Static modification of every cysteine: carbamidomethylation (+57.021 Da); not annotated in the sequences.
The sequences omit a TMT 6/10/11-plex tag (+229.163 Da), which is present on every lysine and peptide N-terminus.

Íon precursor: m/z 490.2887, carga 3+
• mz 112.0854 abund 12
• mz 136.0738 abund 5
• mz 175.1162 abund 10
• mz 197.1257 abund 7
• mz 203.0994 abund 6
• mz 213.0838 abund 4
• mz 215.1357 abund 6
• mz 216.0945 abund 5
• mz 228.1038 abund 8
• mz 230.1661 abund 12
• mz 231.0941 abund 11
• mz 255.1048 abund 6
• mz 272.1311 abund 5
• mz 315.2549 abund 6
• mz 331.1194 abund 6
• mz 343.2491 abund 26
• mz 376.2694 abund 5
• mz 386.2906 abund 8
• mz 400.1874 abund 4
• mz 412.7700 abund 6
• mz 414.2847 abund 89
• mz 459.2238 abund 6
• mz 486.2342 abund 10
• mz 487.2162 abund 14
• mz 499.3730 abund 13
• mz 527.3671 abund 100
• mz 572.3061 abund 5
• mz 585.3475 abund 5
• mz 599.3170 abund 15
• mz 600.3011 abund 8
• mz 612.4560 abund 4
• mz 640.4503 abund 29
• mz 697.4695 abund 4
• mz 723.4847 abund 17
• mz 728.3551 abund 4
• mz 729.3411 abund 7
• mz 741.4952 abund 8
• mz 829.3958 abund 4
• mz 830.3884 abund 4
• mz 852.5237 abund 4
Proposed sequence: LALLTELS[Dehydrated]QNR (prob. 85%)
Modified residues: dehydration on S8
Elemental formula: C62[13C]4H114N17[15N]O19
Calculated mass: 1467.8612 Da
Mass error: -11.5 ppm
Intensity explained: 82%
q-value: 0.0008
From protein: Vacuolar protein sorting-associated protein 8 homolog (Vps8, Q0P5W1)
Organism: Mus musculus
Observed mass: 1467.844 Da
Order not shown by the fragments: S8-N10
Assigned peaks: 112.0854 imm. R-NH3, 175.1162 y1, 197.1257 int LT-H2O, 203.0994 int TE-CO, 213.0838 int TE-H2O, 215.1357 int LT, 230.1661 cleaved tag, 231.0941 int TE, 272.1311 y2-NH3, 315.2549 a1, 343.2491 b1, 386.2906 a2, 400.1874 y3-NH3, 414.2847 b2, 486.2342 y4, 499.3730 a3, 527.3671 b3, 599.3170 y5, 612.4560 a4, 640.4503 b4, 723.4847 b5-H2O, 728.3551 y6, 741.4952 b5, 829.3958 y7, 852.5237 b6-H2O

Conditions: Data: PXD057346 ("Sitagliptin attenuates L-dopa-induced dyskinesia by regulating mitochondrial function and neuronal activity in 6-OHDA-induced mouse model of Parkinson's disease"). Taxonomy: Mus musculus. Sample details: run type: fraction series; material: striatum; mixed conditions: vehicle + L-dopa and sitagliptin + L-dopa; fraction: fraction 01. Enzymatic digestion was performed using trypsin. Precursors were fragmented using HCD; instrument: Orbitrap Exploris 240.